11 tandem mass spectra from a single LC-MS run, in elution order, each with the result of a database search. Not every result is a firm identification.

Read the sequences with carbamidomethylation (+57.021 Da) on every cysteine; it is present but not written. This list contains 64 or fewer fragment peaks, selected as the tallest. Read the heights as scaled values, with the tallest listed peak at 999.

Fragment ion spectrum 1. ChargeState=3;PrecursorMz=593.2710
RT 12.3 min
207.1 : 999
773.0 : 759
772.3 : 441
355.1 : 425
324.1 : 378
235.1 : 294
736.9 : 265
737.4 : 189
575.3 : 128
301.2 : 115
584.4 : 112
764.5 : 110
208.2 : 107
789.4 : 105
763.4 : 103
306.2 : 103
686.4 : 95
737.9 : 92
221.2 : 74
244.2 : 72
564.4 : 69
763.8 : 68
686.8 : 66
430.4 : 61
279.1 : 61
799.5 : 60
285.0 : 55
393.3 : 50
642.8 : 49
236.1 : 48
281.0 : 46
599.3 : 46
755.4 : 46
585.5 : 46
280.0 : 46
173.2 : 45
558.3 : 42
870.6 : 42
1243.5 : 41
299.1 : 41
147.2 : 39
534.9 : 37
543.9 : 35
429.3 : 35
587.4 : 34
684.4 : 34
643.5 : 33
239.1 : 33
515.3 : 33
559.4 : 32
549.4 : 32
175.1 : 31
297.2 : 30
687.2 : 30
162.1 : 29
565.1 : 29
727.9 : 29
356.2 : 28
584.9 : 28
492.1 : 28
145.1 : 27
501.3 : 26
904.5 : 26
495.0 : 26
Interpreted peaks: y1 +K 147.2 | y2 +P 244.2 | y3 +G 301.2 | y4 +E 430.4 | y7 +TEE 789.4 | y8 +N(deam) 904.5 | y10 2+ +HR 599.3 | y11 2+ +S 642.8 | y12 2+ +S 686.4 | y13 2+ +T 736.9 | y14 2+ +A 772.3 | b2 +SF 235.1 | b3 +A 306.2 | y14-H2O 2+ 763.4 | a2 207.1
Matches:
#1 SFATSSHRN(deam)TEEEGPK, 0.98
Precursor mass error: -0.2 ppm
Order not shown by the fragments: S1-F2, H7-R8, T10-E12

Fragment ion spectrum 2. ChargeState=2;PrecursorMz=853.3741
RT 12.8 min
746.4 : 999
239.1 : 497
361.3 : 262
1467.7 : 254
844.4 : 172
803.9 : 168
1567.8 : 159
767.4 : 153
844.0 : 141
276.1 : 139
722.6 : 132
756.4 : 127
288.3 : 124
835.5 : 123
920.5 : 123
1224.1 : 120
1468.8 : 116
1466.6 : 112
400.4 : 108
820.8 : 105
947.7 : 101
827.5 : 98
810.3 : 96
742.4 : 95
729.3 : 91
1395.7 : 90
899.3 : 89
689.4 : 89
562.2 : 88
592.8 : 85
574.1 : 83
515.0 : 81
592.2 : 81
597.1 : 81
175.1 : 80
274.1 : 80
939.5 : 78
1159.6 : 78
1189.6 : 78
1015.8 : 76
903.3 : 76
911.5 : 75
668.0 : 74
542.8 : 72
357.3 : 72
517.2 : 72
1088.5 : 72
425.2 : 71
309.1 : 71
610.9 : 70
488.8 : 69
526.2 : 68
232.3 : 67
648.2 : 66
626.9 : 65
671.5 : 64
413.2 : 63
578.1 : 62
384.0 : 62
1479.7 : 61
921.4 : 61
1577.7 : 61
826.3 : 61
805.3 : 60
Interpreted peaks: y1 +R 175.1 | y2 +G 232.3 | y3 +E 361.3 | y6 +NVD 689.4 | y9 +SGS 920.5 | y14 1395.7 | y15 +A 1466.6 | y16 +T 1567.8 | b2 +HT 239.1 | b4 +AD 425.2 | y6-H2O 671.5 | y11-H2O 1088.5 | b8-H2O 767.4 | b10-H2O 911.5 | parent-H2O 2+ 844.0 | y9 iso1 921.4
Matches:
#1 HTADSSSVSGSNVDEGR with an M+1 precursor, 0.99
Order not shown by the fragments: S5-V8, S9-S11, N12-D14

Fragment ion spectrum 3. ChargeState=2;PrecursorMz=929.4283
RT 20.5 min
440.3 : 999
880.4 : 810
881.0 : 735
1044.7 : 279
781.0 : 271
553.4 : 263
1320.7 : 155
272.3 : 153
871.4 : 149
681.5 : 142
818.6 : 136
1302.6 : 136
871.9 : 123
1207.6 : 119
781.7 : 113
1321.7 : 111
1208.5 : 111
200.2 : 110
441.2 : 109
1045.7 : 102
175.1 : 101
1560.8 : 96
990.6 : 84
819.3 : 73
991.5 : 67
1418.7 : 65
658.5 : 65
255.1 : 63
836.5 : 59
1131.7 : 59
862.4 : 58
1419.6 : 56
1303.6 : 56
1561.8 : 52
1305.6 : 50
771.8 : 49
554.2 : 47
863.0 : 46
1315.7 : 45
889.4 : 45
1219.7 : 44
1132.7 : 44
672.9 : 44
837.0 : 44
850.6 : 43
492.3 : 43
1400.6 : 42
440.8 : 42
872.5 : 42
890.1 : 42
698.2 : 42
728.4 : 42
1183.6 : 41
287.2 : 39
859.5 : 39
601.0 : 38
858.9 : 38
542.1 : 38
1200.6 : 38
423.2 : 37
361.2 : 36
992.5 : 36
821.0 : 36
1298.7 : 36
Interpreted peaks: y1 +R 175.1 | y2 +P 272.3 | y4 +PA 440.3 | y5 +I 553.4 | y6 +K 681.5 | y7 +H 818.6 | y9 +PE 1044.7 | y10 +S 1131.7 | y11 +S(ph) 1298.7 | b2 +AQ 200.2 | b3 +S 287.2 | b12 1305.6 | b13 +I 1418.7 | y2-NH3 255.1 | y4-NH3 423.2 | y11-H3PO4 1200.6 | y11-H3PO4 2+ 601.0 | y12-H3PO4 1315.7 | y12-H3PO4 2+ 658.5 | y15-H3PO4 1560.8 | y15-H3PO4 2+ 781.0 | b6-H2O 542.1 | b12-H3PO4 1207.6 | b13-H3PO4 1320.7 | b13-H2O 1400.6 | parent-H3PO4 2+ 880.4 | y9 iso1 1045.7 | y10 iso1 1132.7 | b12-H3PO4 iso1 1208.5 | b13-H3PO4 iso1 1321.7 | b13 iso1 1419.6 | y15-H3PO4 iso1 1561.8
Matches:
#1 AQSGTDS(ph)SPEHKIPAPR, 0.75
#2 AQSGTDSS(ph)PEHKIPAPR, 0.20
These differ only in where the modification sits.

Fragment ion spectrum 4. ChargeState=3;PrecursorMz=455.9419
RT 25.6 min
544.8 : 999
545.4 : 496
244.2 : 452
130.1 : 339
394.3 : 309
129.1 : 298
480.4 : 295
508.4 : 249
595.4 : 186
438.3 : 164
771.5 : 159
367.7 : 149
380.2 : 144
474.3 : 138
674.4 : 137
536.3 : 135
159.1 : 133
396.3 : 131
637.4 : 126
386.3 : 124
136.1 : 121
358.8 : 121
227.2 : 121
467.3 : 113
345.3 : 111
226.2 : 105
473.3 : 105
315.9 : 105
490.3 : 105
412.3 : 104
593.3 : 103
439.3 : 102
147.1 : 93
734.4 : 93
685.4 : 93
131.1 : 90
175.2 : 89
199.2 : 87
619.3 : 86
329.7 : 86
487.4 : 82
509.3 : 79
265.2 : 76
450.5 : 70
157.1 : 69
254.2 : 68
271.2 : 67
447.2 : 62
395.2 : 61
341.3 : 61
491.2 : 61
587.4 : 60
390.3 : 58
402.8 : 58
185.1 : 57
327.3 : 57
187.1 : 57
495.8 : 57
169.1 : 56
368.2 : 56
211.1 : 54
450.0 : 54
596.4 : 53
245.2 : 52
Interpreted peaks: y1 +R 175.2 | y3 +WI 474.3 | y4 +I 587.4 | y5 +S 674.4 | y6 +P 771.5 | y6 2+ 386.3 | b2 2+ +NR 136.1 | b3 +P 368.2 | b4 +V 467.3 | b5 +K 595.4 | b7 2+ +PS 390.3 | y1-H2O 157.1 | b2-NH3 254.2 | W immonium 159.1
Matches:
#1 NRPVKPSIWIR, 0.99
Precursor mass error: -0.2 ppm
Order not shown by the fragments: N1-R2, W9-I10

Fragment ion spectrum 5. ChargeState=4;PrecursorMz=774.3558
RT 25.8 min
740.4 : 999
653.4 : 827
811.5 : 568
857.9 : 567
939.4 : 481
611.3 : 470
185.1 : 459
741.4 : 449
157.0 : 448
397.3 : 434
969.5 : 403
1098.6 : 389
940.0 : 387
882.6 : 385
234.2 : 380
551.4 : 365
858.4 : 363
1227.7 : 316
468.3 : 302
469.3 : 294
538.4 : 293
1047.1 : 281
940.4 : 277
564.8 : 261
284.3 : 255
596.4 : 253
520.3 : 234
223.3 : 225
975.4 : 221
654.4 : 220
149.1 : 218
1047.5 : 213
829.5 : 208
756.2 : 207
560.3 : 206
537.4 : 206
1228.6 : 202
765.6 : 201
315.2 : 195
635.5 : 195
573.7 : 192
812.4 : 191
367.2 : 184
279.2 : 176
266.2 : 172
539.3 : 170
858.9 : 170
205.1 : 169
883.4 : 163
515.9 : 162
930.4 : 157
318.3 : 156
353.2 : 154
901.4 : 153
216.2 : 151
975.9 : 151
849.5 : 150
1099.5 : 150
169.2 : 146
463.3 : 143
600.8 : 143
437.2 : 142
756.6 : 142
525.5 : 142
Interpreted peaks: y2 +SK 234.2 | y3 +Y 397.3 | y4 +A 468.3 | y5 +A 539.3 | y6 +G 596.4 | y7 +G 653.4 | y8 +S 740.4 | y9 +A 811.5 | y10 +A 882.6 | y11 +S 969.5 | y12 +E 1098.6 | y13 +E 1227.7 | y17 2+ 829.5 | y18 2+ +G 857.9 | y19 2+ +Y 939.4 | y20 2+ +A 975.4 | y22 2+ +GS 1047.1 | b2 +SP 185.1 | b3 +V 284.3 | b9 901.4 | y2-H2O 216.2 | b3-H2O 266.2 | b6-H3PO4 538.4 | a2 157.0 | b7 2+ or b8-H3PO4 2+ 367.2 | y7 iso1 654.4 | y8 iso1 741.4 | y9 iso1 812.4 | y12 iso1 1099.5 | y13 iso1 1228.6
Matches:
#1 SPVGKS(ph)PPATGSAYGSSQKEESAASGGAAYSK, 0.95
Precursor mass error: +0.4 ppm
Order not shown by the fragments: S1-P2, G4-A9, G11-S12, S16-K19, S31-K32

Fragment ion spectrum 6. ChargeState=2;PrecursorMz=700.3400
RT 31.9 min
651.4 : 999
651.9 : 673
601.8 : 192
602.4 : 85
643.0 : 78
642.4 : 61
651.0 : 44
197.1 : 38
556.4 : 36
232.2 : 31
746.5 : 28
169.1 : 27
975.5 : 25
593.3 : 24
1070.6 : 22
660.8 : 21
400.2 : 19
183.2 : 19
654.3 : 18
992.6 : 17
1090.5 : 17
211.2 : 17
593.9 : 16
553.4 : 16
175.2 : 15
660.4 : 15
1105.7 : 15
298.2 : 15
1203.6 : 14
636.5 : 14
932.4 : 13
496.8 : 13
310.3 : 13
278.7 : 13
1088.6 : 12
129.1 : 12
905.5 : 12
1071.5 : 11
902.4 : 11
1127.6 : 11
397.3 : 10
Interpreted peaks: y1 +R 175.2 | y2 +G 232.2 | y5 +RVS(ph) 654.3 | y10 2+ 602.4 | y11 2+ +P 651.0 | b2 +VP 197.1 | b7 746.5 | y4-H3PO4 400.2 | y5-H3PO4 556.4 | y8-H3PO4 905.5 | y9-H3PO4 992.6 | y10-H3PO4 1105.7 | y10-H2O 2+ 593.3 | y11-H3PO4 2+ 601.8 | b10-H3PO4 1070.6 | b11-H3PO4 1127.6 | a2 169.1 | parent-H3PO4 2+ 651.4 | b10-H3PO4 iso1 1071.5
Matches:
#1 VPLSAYDRVS(ph)GR, 0.95
Precursor mass error: -0.2 ppm
Order not shown by the fragments: L3-D7, R8-S10

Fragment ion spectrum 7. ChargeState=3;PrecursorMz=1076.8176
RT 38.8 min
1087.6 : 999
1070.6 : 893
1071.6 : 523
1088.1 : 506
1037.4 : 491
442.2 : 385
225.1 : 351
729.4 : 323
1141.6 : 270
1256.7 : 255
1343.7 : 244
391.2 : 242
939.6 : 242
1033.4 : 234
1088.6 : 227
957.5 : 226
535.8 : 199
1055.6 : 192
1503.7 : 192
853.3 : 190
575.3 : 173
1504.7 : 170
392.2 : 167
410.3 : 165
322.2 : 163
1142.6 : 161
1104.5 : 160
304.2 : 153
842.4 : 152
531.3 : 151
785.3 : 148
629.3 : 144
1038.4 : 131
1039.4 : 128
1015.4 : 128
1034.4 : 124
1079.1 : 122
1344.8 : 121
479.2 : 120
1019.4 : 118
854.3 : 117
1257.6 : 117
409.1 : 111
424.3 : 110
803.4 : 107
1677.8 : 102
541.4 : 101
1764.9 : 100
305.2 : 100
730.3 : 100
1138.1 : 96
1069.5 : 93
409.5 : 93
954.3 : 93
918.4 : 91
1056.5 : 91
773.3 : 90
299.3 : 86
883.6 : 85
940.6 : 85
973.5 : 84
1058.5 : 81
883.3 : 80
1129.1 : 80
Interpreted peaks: y3 +SAK 305.2 | y4 +H 442.2 | y5 +V 541.4 | y7 +ST 729.4 | y8 +L 842.4 | y9 +M 973.5 | y10 +P 1070.6 | y10 2+ 535.8 | y11 +A 1141.6 | y12 +D 1256.7 | y13 +S 1343.7 | y14 +C 1503.7 | y15 3+ +S 531.3 | y16 +S 1677.8 | y17 +S 1764.9 | y21 2+ 1087.6 | y22 2+ +T 1138.1 | b3 +SPH 322.2 | b4 +S 409.1 | b9 954.3 | b10 +T 1055.6 | y4-H2O 424.3 | b3-H2O 304.2 | b4-H2O 391.2 | b6-H3PO4 575.3 | b10-H3PO4 957.5 | b10-H2O 1037.4 | b10-H3PO4 2+ 479.2 | b8 or y17 2+ 883.3 | y7 iso1 730.3 | b10-H2O iso1 1038.4 | b10 iso1 1056.5 | y10 iso1 1071.6 | y11 iso1 1142.6 | y12 iso1 1257.6 | y14 iso1 1504.7
Matches:
#1 SPHSPS(ph)PIATPPSQSSSCSDAPMLSTVHSAK, 0.85
#2 SPHS(ph)PSPIATPPSQSSSCSDAPMLSTVHSAK, 0.05
These differ only in where the modification sits.
Precursor mass error: +1.4 ppm
Order not shown by the fragments: S1-H3, P5-A9, P11-Q14, S25-T26, S29-K31

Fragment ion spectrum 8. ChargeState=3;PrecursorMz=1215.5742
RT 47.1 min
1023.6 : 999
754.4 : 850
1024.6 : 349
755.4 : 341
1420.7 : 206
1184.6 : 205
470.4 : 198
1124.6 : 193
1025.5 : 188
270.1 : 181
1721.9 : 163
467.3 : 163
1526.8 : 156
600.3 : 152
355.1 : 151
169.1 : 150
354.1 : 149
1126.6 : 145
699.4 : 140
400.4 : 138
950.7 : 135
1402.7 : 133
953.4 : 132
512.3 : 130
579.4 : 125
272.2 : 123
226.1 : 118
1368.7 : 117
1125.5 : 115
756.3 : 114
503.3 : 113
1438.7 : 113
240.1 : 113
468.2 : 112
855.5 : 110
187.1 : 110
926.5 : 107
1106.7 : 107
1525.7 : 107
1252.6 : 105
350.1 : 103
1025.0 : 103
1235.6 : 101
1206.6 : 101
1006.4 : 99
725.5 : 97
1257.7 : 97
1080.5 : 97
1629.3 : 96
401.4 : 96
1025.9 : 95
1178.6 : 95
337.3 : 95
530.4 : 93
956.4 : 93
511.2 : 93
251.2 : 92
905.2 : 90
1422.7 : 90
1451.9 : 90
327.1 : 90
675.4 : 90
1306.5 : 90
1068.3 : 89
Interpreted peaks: y2 +PR 272.2 | y3 +Q 400.4 | y6 +PQE 754.4 | y7 +T 855.5 | y8 +A 926.5 | y9 +P 1023.6 | y10 +T 1124.6 | y11 +Q 1252.6 | y13 +AD 1438.7 | y14 +S 1525.7 | y16 +PV 1721.9 | b2 +SY 251.2 | b3 +V 350.1 | b8 953.4 | b10 +PQ 1178.6 | b11 +Q 1306.5 | y11-NH3 1235.6 | y13-H2O 1420.7 | b12-NH3 1402.7 | y9 2+ or y4-NH3 512.3 | y6 iso1 755.4 | y9 iso1 1024.6 | y10 iso1 1125.5
Matches:
#1 SYVCGEEQPQQISVASGTPVSADQTPATPQEQPR with an M+2 precursor, 0.90
Order not shown by the fragments: S1-Y2, C4-Q8, P9-Q10, I12-T18, P19-V20, A22-D23, P29-E31, P33-R34

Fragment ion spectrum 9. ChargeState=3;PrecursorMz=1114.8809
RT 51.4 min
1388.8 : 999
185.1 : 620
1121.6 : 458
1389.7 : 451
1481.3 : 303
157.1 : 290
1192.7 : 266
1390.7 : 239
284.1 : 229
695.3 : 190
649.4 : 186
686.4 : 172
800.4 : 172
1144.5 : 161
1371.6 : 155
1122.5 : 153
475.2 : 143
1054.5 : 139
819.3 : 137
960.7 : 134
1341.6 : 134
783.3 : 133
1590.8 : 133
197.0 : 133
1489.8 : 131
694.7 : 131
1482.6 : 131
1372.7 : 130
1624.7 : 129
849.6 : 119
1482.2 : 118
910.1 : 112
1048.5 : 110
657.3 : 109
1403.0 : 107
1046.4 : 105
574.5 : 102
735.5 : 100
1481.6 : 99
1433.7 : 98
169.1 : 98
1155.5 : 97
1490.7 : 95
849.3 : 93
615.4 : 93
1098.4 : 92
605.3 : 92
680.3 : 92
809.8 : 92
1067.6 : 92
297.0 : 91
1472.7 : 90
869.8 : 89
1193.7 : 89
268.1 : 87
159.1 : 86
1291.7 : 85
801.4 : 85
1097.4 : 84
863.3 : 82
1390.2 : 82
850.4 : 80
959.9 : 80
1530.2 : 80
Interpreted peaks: y5 475.2 | y7 +SS 649.4 | y12 1121.6 | y13 +A 1192.7 | y14 +V 1291.7 | y15 +P 1388.8 | y16 +T 1489.8 | y17 +T 1590.8 | y24 3+ 819.3 | y27 2+ +FSD 1403.0 | y30 2+ +PSA 1530.2 | b2 +SP 185.1 | b3 +V 284.1 | b7 686.4 | b15 1624.7 | a2 157.1 | y16-NH3 or y29-H2O 2+ 1472.7 | y30-H3PO4 2+ or y29 2+ 1481.3 | y12 iso1 1122.5 | y13 iso1 1193.7 | y15 iso1 1389.7 | y16 iso1 1490.7
Matches:
#1 SPVPSAFSDQSRS(ph)VVQTTPVAGSQSLSSGTVAK, 0.35
#2 SPVPSAFSDQS(ph)RSVVQTTPVAGSQSLSSGTVAK, 0.30
#3 SPVPSAFS(ph)DQSRSVVQTTPVAGSQSLSSGTVAK, 0.25
These differ only in where the modification sits.

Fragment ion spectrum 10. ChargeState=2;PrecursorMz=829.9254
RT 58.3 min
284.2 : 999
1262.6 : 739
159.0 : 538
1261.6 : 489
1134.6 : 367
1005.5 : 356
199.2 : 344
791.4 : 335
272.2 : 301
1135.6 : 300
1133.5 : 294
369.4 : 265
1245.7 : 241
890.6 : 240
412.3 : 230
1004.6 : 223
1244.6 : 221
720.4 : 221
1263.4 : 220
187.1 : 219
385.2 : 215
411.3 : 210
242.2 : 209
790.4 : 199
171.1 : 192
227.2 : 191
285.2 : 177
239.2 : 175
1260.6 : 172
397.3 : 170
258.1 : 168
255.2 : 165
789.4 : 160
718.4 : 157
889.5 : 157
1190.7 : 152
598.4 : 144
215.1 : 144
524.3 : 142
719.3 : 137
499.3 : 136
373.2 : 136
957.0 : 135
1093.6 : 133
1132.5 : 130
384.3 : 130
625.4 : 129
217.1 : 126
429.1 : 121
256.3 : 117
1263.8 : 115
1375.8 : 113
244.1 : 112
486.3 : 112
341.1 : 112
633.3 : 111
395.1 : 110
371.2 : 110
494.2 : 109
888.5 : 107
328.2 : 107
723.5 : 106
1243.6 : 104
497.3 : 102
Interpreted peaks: y2 +PR 272.2 | y3 +I 385.2 | y6 +SSC 719.3 | y7 +A 790.4 | y8 +V 889.5 | y9 +D 1004.6 | y10 +E 1133.5 | y11 +Q(deam) 1262.6 | y12 +I 1375.8 | b2 +LG 171.1 | b3 +L 284.2 | b4 +I 397.3 | y11-H2O 1244.6 | a4 369.4
Matches:
#1 LGLIQ(deam)EDVASSCIPR, 0.55

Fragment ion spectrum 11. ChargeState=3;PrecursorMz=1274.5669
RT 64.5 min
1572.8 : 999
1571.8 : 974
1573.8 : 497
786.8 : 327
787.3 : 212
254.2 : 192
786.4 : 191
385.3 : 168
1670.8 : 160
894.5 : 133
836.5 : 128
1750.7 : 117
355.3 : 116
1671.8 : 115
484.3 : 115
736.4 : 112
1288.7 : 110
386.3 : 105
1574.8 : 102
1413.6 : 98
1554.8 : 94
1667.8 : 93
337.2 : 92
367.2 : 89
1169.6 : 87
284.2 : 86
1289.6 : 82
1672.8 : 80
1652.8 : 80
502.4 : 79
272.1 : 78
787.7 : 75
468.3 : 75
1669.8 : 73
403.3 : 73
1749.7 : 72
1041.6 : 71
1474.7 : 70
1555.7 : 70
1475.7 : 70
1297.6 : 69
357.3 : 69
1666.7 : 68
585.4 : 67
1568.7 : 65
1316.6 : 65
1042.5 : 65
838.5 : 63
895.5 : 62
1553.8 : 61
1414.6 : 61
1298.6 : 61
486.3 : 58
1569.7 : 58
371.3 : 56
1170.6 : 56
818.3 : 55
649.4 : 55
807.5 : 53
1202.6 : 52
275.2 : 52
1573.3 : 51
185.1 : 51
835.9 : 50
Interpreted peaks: y2 +QK 275.2 | y3 +Q 403.3 | y4 +V 502.4 | y5 +F 649.4 | y6 +S 736.4 | y7 +A 807.5 | y8 +S 894.5 | y9 +F 1041.6 | y11 +SC 1288.7 | y13 +GE 1474.7 | y14 +P 1571.8 | y14 2+ 786.8 | y15 +V 1670.8 | b13 1413.6 | b16 +PGV 1666.7 | y4-H2O 484.3 | y14-H2O 1553.8 | y14-NH3 1554.8 | y15-H2O 1652.8 | b2-H3PO4 185.1 | b16-H3PO4 1568.7 | b17-H3PO4 1669.8 | b17-H2O 1749.7 | b17-NH3 1750.7 | y3-H2O or b8 2+ 385.3 | y8 iso1 895.5 | y11 iso1 1289.6 | b13 iso1 1414.6 | y13 iso1 1475.7 | b16-H3PO4 iso1 1569.7 | y14 iso1 1572.8 | y15 iso1 1671.8
Matches:
#1 DS(ph)PTGSSGSFHLCPGVTPSSIVPGESCFSASFVQQK, 0.50
#2 DSPTGSSGS(ph)FHLCPGVTPSSIVPGESCFSASFVQQK, 0.20
#3 DSPTGS(ph)SGSFHLCPGVTPSSIVPGESCFSASFVQQK, 0.10
#4 DSPTGSS(ph)GSFHLCPGVTPSSIVPGESCFSASFVQQK, 0.05
These differ only in where the modification sits.

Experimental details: The biological source of the sample is Mus musculus. Recorded for this sample: strain: embryonic stem cells; material: nuclear extract; genotype: FLAG-BMAL1 expressing; treatment: anti-FLAG immunoprecipitation; extract: anti-FLAG pull-down, on-bead tryptic digest. The proteins were cleaved with trypsin. Run on LTQ Orbitrap, fragmented with HCD. The fragment scans are low resolution (about ±0.5 m/z).